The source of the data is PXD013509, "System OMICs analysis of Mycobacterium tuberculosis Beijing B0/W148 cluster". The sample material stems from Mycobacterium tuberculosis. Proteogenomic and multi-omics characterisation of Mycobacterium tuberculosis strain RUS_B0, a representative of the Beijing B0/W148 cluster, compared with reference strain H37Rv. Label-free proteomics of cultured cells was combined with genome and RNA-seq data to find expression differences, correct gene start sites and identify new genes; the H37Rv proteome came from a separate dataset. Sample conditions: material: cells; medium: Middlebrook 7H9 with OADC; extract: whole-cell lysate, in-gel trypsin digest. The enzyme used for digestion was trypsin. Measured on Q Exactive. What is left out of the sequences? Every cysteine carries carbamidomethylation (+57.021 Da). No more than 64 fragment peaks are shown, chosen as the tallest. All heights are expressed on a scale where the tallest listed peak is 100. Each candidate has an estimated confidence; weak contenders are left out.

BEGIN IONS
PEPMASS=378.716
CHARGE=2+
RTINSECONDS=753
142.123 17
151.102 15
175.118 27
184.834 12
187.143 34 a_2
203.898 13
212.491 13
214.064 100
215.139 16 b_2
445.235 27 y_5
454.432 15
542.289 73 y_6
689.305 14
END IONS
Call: ITPGSGPK, probability 90%
PTMs: none | Monoisotopic mass: 755.4178 Da | Share of listed intensity explained: 40% | Cleavages seen: 2 of 7 | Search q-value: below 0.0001 | Protein match: 4-aminobutyrate aminotransferase (gabT, P9WQ79) | Position in protein: 111-118 | Measured neutral mass: 755.417 Da | Order taken from the database: I1-T2, G4-K8